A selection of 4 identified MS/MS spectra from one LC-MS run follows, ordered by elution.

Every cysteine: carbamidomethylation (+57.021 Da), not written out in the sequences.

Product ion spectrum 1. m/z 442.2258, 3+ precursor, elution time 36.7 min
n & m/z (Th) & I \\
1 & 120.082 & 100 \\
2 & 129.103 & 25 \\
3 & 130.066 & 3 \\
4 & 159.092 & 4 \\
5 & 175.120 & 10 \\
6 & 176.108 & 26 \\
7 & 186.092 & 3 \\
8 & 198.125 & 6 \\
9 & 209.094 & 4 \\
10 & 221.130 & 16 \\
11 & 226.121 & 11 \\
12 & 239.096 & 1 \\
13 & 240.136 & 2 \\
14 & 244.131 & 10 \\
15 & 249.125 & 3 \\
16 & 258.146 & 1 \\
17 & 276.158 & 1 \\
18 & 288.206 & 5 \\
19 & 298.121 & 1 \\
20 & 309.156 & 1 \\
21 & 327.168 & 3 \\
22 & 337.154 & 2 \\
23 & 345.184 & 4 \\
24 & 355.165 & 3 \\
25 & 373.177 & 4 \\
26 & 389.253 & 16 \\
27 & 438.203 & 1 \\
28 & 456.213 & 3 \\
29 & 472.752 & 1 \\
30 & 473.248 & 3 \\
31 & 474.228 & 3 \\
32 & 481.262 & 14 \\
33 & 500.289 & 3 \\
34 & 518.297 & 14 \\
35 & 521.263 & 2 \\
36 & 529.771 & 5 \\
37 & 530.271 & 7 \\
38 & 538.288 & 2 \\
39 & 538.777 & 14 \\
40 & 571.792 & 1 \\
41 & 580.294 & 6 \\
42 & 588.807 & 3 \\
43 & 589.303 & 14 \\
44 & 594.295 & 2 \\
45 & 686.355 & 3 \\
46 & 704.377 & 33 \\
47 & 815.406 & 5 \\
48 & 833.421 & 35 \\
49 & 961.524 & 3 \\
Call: FTN(+0.98)KEWETIR
How sure: confident
Cleavages seen: 9 of 9
Protein match: L-aminoadipate-semialdehyde dehydrogenase-phosphopantetheinyl transferase (AASDHPPT, Q9NRN7)
Taxon: Homo sapiens
Marked peaks:
120.082	F immonium
159.092	W immonium
175.120	y1
221.130	a2
240.136	int KE-H2O
244.131	int N(+0.98)K
249.125	b2
258.146	int KE
288.206	y2
355.165	int N(+0.98)KE-H2O
373.177	int N(+0.98)KE
389.253	y3
472.752	y7-NH3++
481.262	y7++
500.289	y4-H2O
518.297	y4
529.771	y8-H2O++
530.271	y8-H2O++ isotope
538.777	y8++
580.294	y9-H2O++
589.303	y9++
704.377	y5
815.406	y6-H2O
833.421	y6
961.524	y7

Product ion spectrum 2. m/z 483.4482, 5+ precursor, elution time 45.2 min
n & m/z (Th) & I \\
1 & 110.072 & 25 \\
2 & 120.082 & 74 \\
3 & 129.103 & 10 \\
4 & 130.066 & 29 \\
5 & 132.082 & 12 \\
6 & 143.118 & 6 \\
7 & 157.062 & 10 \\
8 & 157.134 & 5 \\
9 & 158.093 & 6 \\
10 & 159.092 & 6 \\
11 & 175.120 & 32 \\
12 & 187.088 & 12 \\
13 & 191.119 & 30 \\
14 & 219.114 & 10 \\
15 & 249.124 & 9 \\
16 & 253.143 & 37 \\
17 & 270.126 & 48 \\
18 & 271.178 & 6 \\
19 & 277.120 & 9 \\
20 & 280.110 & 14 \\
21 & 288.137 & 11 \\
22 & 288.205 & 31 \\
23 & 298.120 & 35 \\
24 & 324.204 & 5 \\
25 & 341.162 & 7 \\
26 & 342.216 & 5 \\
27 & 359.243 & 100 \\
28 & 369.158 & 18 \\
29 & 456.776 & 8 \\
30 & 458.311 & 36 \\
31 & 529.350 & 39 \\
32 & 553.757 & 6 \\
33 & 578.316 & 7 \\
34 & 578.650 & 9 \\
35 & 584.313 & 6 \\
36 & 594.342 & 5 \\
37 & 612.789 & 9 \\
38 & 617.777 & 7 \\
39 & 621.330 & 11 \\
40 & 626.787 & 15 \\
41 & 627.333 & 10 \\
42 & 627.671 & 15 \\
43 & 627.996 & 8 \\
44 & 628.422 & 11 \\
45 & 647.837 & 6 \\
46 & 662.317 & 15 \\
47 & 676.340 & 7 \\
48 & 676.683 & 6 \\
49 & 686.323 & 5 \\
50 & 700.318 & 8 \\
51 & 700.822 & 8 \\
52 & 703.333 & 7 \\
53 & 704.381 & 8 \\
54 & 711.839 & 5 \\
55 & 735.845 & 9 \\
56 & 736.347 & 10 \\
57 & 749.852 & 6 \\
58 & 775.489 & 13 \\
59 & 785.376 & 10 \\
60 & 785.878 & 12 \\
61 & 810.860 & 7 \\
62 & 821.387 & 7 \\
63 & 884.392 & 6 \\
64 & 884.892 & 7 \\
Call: EWAFEESKIDEHHFVAVALR
How sure: confident
Cleavages seen: 10 of 19
Protein match: L-aminoadipate-semialdehyde dehydrogenase-phosphopantetheinyl transferase (AASDHPPT, Q9NRN7)
Taxon: Homo sapiens
Marked peaks:
110.072	H immonium
120.082	F immonium
158.093	y1-NH3
159.092	W immonium
175.120	y1
191.119	int AF-CO
219.114	int AF
249.124	int FE-CO
271.178	y2-NH3
277.120	int FE
288.137	a2
288.205	y2
298.120	b2-H2O
342.216	y3-NH3
359.243	y3
369.158	b3-H2O
456.776	y8++
458.311	y4
529.350	y5
584.313	y15+++
627.333	y16+++
627.671	y16+++ isotope
628.422	y6
775.489	y7
810.860	b13-H2O++
884.392	b14-H2O++
884.892	b14-NH3++

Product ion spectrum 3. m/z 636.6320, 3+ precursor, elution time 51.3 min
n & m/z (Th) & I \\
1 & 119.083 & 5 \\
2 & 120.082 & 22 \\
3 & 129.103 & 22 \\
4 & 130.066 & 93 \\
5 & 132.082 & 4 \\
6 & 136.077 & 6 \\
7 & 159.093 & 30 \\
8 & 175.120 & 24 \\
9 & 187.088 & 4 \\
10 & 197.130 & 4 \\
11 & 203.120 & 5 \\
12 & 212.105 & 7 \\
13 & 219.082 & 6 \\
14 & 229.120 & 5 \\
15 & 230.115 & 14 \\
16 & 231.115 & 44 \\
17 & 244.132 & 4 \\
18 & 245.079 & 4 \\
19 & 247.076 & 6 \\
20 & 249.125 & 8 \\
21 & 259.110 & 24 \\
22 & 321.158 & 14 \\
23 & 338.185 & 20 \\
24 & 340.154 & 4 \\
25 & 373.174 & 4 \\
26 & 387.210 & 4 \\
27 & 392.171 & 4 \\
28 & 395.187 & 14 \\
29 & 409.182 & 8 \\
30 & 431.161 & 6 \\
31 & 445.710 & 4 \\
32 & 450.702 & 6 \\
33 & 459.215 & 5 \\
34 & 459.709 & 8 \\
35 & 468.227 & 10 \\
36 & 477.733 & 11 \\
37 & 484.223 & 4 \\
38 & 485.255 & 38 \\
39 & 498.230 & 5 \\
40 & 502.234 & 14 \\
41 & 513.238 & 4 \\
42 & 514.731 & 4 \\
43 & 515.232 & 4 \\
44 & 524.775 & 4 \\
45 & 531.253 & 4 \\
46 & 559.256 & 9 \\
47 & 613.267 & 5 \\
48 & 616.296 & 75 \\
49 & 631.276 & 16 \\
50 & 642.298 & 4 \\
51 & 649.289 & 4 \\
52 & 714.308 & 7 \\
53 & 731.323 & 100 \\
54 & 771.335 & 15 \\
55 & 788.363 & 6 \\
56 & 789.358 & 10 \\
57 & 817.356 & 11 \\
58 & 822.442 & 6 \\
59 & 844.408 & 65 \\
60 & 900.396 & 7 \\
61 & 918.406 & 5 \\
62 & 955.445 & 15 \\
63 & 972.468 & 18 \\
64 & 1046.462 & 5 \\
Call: (+42.01)-SFKDEWTQLDMFYR
How sure: confident
Cleavages seen: 8 of 13
Protein match: L-aminoadipate-semialdehyde dehydrogenase-phosphopantetheinyl transferase (AASDHPPT, Q9NRN7)
Taxon: Homo sapiens
Marked peaks:
120.082	F immonium
136.077	Y immonium
159.093	W immonium
175.120	y1
212.105	int TQ-H2O
219.082	int DM-CO
229.120	int LD
230.115	int TQ
244.132	int KD
245.079	int DE
247.076	int DM
249.125	a2
259.110	b2-H2O
321.158	y2-NH3
338.185	y2
373.174	int KDE
387.210	b3-H2O
409.182	b6-H2O++
431.161	int DEW
459.709	b7-H2O++
468.227	y3-NH3
477.733	y7-H2O++
485.255	y3
502.234	b4-H2O
559.256	int KDEW
616.296	y4
631.276	b5-H2O
649.289	b5
731.323	y5
817.356	b6-H2O
844.408	y6
918.406	b7-H2O
955.445	y7-NH3
972.468	y7
1046.462	b8-H2O

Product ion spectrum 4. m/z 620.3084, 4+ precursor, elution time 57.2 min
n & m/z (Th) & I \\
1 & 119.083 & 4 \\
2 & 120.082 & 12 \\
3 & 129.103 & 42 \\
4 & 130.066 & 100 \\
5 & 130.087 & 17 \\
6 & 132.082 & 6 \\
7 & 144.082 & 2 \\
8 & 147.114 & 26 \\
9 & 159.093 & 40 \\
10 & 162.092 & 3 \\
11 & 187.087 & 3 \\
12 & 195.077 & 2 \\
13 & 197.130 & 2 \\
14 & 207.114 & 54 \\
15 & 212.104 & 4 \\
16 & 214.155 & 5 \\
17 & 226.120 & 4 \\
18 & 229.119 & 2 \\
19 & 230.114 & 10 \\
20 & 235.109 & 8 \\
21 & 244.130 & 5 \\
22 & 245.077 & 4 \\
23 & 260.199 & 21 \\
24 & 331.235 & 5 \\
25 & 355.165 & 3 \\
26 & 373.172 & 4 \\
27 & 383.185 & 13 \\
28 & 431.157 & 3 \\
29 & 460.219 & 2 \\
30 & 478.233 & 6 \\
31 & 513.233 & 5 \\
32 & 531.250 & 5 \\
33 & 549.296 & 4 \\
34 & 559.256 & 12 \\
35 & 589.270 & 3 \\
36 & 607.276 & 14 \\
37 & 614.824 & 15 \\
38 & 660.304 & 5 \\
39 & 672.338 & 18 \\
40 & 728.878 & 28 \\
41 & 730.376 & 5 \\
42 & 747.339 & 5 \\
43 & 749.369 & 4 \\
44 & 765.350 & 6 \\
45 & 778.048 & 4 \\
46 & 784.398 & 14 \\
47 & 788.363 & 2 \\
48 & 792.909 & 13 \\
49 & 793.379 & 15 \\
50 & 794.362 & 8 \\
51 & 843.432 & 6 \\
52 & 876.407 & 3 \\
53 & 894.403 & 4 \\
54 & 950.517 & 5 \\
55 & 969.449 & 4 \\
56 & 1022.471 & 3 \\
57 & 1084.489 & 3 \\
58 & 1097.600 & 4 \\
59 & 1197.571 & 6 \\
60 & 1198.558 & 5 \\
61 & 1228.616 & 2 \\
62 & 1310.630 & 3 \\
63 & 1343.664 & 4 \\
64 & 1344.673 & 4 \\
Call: SFKDEWTQLDMFYRNWALK
How sure: confident
Cleavages seen: 13 of 18
Protein match: L-aminoadipate-semialdehyde dehydrogenase-phosphopantetheinyl transferase (AASDHPPT, Q9NRN7)
Taxon: Homo sapiens
Marked peaks:
120.082	F immonium
129.103	y1-H2O
130.087	y1-NH3
147.114	y1
159.093	W immonium
207.114	a2
212.104	int TQ-H2O
229.119	int LD
230.114	int TQ
235.109	b2
244.130	int KD
245.077	int DE
260.199	y2
331.235	y3
355.165	int KDE-H2O
373.172	int KDE
431.157	int DEW
460.219	b4-H2O
478.233	b4
549.296	y8++
559.256	int KDEW
589.270	b5-H2O
607.276	b5
614.824	y9++
672.338	y10++
728.878	y11++
778.048	b18+++
784.398	y12-NH3++
792.909	y12++
843.432	y13++
876.407	b7-H2O
894.403	b7
950.517	y7
1022.471	b8
1097.600	y8
1343.664	y10
1344.673	y10 isotope

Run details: The analysed material came from Homo sapiens. The peptides come from proteins digested with trypsin. Dissociation method: HCD.